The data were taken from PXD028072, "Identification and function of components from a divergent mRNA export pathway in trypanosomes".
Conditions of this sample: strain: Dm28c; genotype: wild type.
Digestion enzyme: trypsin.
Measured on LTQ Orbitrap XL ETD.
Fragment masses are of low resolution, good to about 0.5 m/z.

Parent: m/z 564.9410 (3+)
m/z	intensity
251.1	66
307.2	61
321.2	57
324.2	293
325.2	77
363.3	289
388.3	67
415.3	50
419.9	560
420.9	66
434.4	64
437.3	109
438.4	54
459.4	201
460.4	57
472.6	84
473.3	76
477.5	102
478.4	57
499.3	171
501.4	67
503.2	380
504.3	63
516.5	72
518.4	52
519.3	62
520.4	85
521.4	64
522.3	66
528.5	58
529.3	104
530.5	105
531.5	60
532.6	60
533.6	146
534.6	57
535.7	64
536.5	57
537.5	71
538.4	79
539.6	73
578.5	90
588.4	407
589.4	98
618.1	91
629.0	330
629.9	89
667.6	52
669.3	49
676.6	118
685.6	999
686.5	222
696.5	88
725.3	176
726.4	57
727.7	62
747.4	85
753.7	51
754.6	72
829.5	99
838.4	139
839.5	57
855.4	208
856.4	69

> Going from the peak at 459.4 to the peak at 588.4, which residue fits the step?
The difference is 129.0, which corresponds to glutamate (E), residue mass 129.0.

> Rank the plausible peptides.
WHLTSDDIHEAVNR
ID confidence: 99%

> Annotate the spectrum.
b2 at 324.2, y3 at 388.3, y7^2+ or y11^3+ at 419.9, b3 at 437.3, y4 at 459.4, y4 M+1 at 460.4, y8^2+ at 477.5, y13^3+ at 503.2, b4 at 538.4, y10^2+ at 578.5, y5 at 588.4, y5 M+1 at 589.4, b10^2+ at 618.1, y11^2+ at 629.0, y12^2+ at 685.6, y6 at 725.3, y6 M+1 at 726.4, y7 at 838.4, y7 M+1 at 839.5, b7 at 855.4, b7 M+1 at 856.4

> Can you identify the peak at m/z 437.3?
m/z 437.3 represents b3, namely the first 3 residues (WHL), charge 1+.

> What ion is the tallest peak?
m/z: 685.6 | Ion: y12^2+ | Description: the last 12 residues (LTSDDIHEAVNR), charge 2+